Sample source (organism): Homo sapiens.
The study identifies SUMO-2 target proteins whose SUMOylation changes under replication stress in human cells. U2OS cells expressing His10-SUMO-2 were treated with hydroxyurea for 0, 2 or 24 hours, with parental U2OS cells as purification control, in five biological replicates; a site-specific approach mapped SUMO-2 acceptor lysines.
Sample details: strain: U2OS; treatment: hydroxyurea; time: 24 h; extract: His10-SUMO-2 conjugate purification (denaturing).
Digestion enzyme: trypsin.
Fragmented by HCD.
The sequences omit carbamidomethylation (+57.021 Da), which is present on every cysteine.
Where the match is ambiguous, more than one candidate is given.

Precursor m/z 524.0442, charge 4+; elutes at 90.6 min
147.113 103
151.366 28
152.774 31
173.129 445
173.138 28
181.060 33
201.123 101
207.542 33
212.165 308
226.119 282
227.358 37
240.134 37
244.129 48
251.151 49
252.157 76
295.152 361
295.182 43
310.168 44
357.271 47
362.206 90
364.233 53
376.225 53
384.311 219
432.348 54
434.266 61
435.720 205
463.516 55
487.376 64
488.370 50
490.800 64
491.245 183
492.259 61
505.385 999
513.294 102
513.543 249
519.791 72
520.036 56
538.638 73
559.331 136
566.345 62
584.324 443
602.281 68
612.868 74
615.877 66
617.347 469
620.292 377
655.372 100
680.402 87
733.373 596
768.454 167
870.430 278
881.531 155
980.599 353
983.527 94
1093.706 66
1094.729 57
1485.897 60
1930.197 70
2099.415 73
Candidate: [Carbamyl]-SLVHRLFTILHLEESQK
Match probability: 99%
Mods: carbamylation on the N-terminus; Monoisotopic mass: 2092.1429 Da; Precursor mass error: +2.3 ppm; Share of listed intensity explained: 40%; Order taken from the database: S1-L2, R5-I9, S15-Q16
Peaks accounted for: y1 (147.113), b2-H2O (226.119), b2 (244.129), b5-NH3++ (310.168), y3 (362.206), internal ILH (364.233), y7++ (435.720), y4 (491.245), y8++ (492.259), parent-NH3++++ (519.791), y13+++ (538.638), y14+++ (584.324), y5-H2O (602.281), y15+++ (617.347), y5 (620.292), y6 (733.373), y7 (870.430), y8 (983.527)